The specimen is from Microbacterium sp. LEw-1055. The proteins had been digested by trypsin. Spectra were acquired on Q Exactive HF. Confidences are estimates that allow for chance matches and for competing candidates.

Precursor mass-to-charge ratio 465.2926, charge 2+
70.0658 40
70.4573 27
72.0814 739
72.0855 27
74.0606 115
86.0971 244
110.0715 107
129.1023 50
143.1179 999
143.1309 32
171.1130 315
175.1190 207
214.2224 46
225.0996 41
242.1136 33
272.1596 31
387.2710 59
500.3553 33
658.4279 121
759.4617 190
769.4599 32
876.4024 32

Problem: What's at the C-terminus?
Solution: Residue: arginine (R).

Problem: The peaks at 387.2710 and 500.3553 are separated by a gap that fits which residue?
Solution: gap=113.0843; residue=leucine or isoleucine (L/I); residue mass=113.0841

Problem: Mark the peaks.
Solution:
175.1190	y1
387.2710	y3
500.3553	y4
658.4279	y6
171.1130	b2
272.1596	b3
143.1179	a2
72.0814	V immonium
74.0606	T immonium
86.0971	L/I immonium

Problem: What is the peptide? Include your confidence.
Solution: AVTGTLLVR (prob. 99%)

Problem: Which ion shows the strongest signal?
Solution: The peak at m/z 143.1179 comes from a2, that is, the first 2 residues (AV), charge 1+, minus CO.

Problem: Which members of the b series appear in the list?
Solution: b2 and b3.

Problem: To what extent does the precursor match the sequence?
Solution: Compared with the calculated m/z (465.2926), the error amounts to +0.1 ppm.